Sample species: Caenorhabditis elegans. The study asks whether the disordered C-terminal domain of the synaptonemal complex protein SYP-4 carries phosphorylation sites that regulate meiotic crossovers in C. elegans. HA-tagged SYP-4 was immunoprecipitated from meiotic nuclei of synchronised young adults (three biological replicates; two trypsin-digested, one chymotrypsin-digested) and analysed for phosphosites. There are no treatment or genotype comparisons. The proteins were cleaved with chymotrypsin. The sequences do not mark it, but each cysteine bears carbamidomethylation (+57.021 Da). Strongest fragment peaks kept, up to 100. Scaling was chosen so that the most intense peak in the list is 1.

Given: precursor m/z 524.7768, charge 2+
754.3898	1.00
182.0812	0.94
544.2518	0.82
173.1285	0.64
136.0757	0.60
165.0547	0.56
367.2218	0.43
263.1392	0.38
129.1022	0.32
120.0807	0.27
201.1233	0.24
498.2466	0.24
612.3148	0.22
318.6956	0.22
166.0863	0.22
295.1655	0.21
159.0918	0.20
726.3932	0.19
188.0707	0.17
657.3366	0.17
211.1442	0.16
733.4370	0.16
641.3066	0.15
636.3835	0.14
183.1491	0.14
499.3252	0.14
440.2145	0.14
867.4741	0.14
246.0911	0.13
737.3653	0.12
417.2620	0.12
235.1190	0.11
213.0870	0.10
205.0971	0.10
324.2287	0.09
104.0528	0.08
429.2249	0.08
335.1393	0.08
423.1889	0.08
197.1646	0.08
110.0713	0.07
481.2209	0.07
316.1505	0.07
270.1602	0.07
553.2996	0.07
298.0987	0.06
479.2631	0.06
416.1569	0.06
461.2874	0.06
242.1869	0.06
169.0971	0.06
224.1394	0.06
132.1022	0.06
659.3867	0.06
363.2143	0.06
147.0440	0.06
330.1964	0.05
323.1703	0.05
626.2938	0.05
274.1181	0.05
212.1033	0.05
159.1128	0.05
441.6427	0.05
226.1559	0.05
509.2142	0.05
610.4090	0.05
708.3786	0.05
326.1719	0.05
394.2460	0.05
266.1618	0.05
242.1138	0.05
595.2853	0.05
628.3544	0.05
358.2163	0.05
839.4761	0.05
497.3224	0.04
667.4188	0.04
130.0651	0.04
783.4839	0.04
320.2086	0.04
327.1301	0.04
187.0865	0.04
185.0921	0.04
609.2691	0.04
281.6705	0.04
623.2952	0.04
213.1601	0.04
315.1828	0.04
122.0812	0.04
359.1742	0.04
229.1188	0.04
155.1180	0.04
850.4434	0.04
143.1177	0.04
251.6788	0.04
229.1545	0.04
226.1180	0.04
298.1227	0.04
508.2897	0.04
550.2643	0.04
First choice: KWNDPLLY
Confidence in the match: 99%
PTMs: none | Calculated mass: 1047.5389 Da | Backbone bonds with an ion: 6 of 7 | Protein: Amidase domain-containing protein (faah-3, O45089) | Stretches of unproven order: K1-W2
Ions assigned:
136.08  immonium Y
159.09  immonium W
182.08  y1
295.17  y2
315.18  b2
324.23  internal PLL
326.17  internal DPL
327.13  internal NDP
416.16  internal WND
429.22  b3
440.21  internal NDPL
544.25  b4
623.30  b5-H2O
641.31  b5
726.39  a6
737.37  b6-NH3
754.39  b6
839.48  a7
850.44  b7-NH3
867.47  b7